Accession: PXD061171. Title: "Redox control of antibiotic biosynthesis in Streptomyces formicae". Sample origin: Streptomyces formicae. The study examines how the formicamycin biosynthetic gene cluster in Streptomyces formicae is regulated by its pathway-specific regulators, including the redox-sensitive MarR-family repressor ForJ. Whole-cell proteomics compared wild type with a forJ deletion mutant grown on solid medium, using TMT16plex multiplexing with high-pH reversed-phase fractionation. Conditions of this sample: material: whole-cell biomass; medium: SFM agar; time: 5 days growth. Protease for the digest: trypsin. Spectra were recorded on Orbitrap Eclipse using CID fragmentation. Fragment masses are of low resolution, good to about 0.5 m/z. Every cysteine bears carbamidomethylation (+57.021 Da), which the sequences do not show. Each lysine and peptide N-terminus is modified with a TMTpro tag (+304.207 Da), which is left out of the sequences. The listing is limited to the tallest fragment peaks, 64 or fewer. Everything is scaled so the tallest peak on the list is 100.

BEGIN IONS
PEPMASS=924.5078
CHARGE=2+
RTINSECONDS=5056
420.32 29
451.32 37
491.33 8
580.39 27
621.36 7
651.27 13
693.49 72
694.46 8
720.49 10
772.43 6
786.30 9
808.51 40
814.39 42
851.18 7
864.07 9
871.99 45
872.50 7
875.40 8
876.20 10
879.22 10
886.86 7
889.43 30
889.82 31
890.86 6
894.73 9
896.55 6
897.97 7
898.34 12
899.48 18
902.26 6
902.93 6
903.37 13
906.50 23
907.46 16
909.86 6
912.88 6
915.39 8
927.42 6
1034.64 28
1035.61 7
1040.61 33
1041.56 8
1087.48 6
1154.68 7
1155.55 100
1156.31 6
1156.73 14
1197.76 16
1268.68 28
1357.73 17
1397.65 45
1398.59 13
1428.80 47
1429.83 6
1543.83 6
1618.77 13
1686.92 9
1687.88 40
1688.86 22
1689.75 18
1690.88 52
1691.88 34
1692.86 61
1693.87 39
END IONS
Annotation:
| m/z | ion |
|---|---|
| 451.32 | y1 |
| 580.39 | y2 |
| 693.49 | y3 |
| 808.51 | y4 |
| 1034.64 | y6 |
| 1197.76 | y7 |
| 1357.73 | y8 |
| 1428.80 | y9 |
| 420.32 | b1 |
| 491.33 | b2 |
| 651.27 | b3 |
| 814.39 | b4 |
| 927.42 | b5 |
| 1040.61 | b6 |
| 1155.55 | b7 |
| 1268.68 | b8 |
| 1397.65 | b9 |
| 899.48 | a5 |
| 694.46 | y3 13C |
| 1035.61 | y6 13C |
| 1041.56 | b6 13C |
| 1398.59 | b9 13C |
| 1429.83 | y9 13C |
ID: DACYILDLEK
Confidence: confident
Alternative assignments: none close
Chemical formula: C70[13C]14H136N14[15N]4O25S
Calculated mass: 1846.9996 Da
Mass error: +0.8 ppm
Matched intensity: 50%
Backbone bonds with an ion: 9 of 9
Precursor neutral mass: 1847.001 Da